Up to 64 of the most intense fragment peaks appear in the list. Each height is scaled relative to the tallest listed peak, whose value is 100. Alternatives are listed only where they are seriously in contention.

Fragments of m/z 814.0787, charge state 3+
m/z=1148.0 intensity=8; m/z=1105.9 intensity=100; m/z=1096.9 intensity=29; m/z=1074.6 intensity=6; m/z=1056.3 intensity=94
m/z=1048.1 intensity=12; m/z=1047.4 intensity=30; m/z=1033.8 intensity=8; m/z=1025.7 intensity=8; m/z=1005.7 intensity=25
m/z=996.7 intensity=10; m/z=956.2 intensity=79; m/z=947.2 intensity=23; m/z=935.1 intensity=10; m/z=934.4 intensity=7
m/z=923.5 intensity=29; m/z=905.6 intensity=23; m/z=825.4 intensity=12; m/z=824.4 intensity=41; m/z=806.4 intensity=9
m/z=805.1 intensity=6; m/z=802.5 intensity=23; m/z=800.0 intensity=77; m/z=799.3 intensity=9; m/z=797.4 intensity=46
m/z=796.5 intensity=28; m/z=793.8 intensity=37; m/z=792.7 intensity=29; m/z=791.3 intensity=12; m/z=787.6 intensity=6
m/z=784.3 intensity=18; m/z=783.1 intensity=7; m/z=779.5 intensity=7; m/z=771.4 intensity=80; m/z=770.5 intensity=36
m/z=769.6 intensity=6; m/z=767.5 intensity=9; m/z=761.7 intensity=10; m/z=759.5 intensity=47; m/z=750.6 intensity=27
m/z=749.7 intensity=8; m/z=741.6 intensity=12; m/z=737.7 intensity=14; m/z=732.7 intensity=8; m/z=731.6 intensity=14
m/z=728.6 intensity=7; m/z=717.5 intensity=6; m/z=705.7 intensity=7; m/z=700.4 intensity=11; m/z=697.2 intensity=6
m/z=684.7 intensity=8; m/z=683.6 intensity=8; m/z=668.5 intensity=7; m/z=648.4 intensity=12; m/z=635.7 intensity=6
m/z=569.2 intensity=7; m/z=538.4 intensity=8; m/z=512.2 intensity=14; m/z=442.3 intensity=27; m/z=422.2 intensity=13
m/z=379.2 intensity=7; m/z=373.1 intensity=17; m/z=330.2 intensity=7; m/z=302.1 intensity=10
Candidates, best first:
1. TEVTVTK(+43.01)VEDRDTVGTQYVEK, 90%
Elemental formula: C103H170N28O40 | Theoretical neutral mass: 2439.2129 Da | Error: +0.6 ppm | Matched intensity: 54% | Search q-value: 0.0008 | Neutral mass: 2439.214 Da | Residues whose order the peaks leave open: T1-E2, E9-T13, T16-Q17, V19-K21
Peak labels:
538.4 y_4+
767.5 y_6+
824.4 y_7+
923.5 y_8+
770.5 y_13++
905.6 y_15++
956.2 y_16++
1005.7 y_17++
1056.3 y_18++
1105.9 y_19++
737.7 y_19+++
330.2 b_3+
802.5 b_7+
759.5 b_13++
1033.8 b_18++
806.4 y_7-H2O+
947.2 y_16-H2O++
996.7 y_17-H2O++
512.2 b_5-H2O+
800.0 b_14-H2O++
302.1 a_3+
648.4 y_11++ or y_5-H2O+
825.4 y_7+ isotope

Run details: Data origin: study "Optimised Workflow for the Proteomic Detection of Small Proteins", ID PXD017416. Species: Bacillus subtilis subsp. subtilis str. 168. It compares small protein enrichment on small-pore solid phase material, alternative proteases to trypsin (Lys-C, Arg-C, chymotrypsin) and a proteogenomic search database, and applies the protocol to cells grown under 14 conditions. Sample details: strain: 168 trp+; material: cells; extract: Lys-C digest; method: LTQ Orbitrap Elite, CID. For digestion, trypsin was used. Fragmented by CID. Expect fragment mass errors of up to 0.5 m/z.